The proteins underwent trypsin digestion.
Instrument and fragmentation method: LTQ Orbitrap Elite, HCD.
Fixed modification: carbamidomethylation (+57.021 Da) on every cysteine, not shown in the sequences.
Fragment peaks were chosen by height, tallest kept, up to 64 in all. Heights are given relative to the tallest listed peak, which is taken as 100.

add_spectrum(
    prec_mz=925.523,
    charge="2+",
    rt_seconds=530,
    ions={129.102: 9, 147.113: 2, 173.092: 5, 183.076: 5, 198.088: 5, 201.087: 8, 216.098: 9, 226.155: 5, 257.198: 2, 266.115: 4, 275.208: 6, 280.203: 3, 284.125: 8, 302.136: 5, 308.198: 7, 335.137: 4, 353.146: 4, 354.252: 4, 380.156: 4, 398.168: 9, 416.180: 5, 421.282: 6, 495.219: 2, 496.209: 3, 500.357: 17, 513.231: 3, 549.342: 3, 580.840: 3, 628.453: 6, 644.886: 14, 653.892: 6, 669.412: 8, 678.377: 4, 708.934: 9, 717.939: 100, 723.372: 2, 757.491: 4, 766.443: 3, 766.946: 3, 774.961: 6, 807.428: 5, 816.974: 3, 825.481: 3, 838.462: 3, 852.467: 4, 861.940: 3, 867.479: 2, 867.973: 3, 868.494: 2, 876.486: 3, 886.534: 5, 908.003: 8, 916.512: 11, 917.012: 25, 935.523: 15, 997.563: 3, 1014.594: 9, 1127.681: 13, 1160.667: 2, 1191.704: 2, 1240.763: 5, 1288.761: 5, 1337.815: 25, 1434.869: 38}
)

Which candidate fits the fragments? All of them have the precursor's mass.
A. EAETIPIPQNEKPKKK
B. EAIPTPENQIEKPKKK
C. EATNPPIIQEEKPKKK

Pick C, EATNPPIIQEEKPKKK. Per candidate, the matched b and y ions number 9 for A, 8 for B and 21 for C.

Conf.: 99%
Assigned peaks:
ion	m/z
y1	147.113
y2	275.208
y4	500.357
y5	628.453
y6	757.491
y7	886.534
y8	1014.594
y9	1127.681
y10	1240.763
y11	1337.815
y11^2+	669.412
y12	1434.869
y12^2+	717.939
y13^2+	774.961
y14^2+	825.481
b2	201.087
b3	302.136
b4	416.180
b5	513.231
b7	723.372
b15^2+	852.467
y1-H2O	129.102
y2-H2O	257.198
y8-NH3	997.563
y12-H2O^2+	708.934
y13-NH3^2+	766.443
y14-NH3^2+	816.974
b2-H2O	183.076
b3-H2O	284.125
b4-H2O	398.168
b5-H2O	495.219
b5-NH3	496.209
a2	173.092
p-H2O^2+	916.512
p-NH3^2+	917.012
int(TN-H2O)	198.088
int(TN)	216.098
int(KP)	226.155
int(PPI)	308.198
int(KPK)	354.252
int(PPII)	421.282
int(PPIIQ)	549.342
y13-NH3^2+ iso1	766.946